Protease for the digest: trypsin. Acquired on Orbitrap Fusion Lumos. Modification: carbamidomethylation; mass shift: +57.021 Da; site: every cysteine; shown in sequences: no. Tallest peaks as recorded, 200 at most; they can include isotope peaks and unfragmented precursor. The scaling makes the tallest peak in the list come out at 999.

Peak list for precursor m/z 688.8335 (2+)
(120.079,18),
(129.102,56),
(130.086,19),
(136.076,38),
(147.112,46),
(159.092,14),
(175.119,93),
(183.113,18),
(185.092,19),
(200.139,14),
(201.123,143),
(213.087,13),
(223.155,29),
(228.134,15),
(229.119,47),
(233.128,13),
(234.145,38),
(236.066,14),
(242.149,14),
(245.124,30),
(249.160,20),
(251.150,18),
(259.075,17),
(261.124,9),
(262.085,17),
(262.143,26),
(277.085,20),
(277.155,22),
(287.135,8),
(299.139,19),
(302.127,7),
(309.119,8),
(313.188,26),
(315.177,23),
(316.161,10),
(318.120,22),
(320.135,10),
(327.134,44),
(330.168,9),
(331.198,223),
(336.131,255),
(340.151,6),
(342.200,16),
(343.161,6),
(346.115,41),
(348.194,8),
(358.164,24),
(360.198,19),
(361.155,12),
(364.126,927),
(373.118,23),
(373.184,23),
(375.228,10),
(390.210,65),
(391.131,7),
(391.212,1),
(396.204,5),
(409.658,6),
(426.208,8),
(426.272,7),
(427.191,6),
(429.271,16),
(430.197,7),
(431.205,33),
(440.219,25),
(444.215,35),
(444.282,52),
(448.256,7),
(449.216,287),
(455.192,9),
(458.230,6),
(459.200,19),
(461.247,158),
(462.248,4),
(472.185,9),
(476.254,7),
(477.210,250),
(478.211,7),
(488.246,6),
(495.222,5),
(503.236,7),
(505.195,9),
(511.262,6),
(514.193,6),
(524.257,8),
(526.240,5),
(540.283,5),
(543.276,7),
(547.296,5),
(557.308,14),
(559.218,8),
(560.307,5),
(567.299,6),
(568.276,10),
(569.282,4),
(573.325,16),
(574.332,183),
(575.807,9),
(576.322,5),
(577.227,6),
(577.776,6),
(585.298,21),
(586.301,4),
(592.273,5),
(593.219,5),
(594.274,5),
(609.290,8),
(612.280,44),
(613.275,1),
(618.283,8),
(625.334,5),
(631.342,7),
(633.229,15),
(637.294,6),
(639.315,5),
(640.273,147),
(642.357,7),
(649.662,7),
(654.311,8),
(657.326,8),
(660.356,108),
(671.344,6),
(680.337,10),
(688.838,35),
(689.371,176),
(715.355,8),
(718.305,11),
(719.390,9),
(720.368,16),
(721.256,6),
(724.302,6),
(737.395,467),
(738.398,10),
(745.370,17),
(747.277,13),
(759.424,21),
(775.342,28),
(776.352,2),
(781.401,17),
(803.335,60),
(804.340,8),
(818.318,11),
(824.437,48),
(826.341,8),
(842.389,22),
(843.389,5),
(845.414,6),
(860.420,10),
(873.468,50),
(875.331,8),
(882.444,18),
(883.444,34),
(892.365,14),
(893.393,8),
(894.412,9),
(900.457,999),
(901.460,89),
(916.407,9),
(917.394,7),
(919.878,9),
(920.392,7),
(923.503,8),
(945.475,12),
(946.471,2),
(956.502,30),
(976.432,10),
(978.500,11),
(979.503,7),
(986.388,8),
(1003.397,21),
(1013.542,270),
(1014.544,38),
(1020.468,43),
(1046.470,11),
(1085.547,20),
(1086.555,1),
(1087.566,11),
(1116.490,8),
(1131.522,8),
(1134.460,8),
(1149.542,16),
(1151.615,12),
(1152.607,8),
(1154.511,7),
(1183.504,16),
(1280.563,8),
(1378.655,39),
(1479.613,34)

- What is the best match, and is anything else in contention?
  (-17.03)-QDHIYYIAGASR 99%

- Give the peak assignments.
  [(175.119, "y1+"), (390.210, "y4+"), (461.247, "y5+"), (574.332, "y6+"), (737.395, "y7+"), (900.457, "y8+"), (1013.542, "y9+"), (575.807, "y10++"), (364.126, "b3+"), (477.210, "b4+"), (640.273, "b5+"), (803.335, "b6+"), (245.124, "y2-NH3+"), (315.177, "y3-H2O+"), (316.161, "y3-NH3+"), (373.184, "y4-NH3+"), (557.308, "y6-NH3+"), (719.390, "y7-H2O+"), (720.368, "y7-NH3+"), (360.198, "y7-H2O++"), (882.444, "y8-H2O+"), (346.115, "b3-H2O+"), (459.200, "b4-H2O+"), (336.131, "a3+"), (449.216, "a4+"), (612.280, "a5+"), (775.342, "a6+"), (688.838, "prec++"), (223.155, "int. HI-CO"), (242.149, "int. IAG"), (249.160, "int. IY-CO"), (251.150, "int. HI"), (277.155, "int. IY"), (287.135, "int. AGAS"), (299.139, "int. YY-CO"), (313.188, "int. IAGA"), (327.134, "int. YY"), (348.194, "int. YIA"), (440.219, "int. IYY"), (136.076, "Y immonium"), (391.212, "y4+ M+1"), (462.248, "y5+ M+1"), (478.211, "b4+ M+1"), (738.398, "y7+ M+1"), (776.352, "a6+ M+1"), (804.340, "b6+ M+1"), (901.460, "y8+ M+1"), (1014.544, "y9+ M+1")]
Further peaks fit a co-eluting peptide: DLEM(+15.99)NVSELPSK, 2+, precursor 689.33. Ions: y1+ 147.112, b2+ 229.119, y2+ 234.145, y3+ 331.198, b3+ 358.164, y4+ 444.282, b4+ 505.195, y5+ 573.325, y6+ 660.356, b6+ 718.305, y7+ 759.424, y8+ 873.468, y10+ 1149.542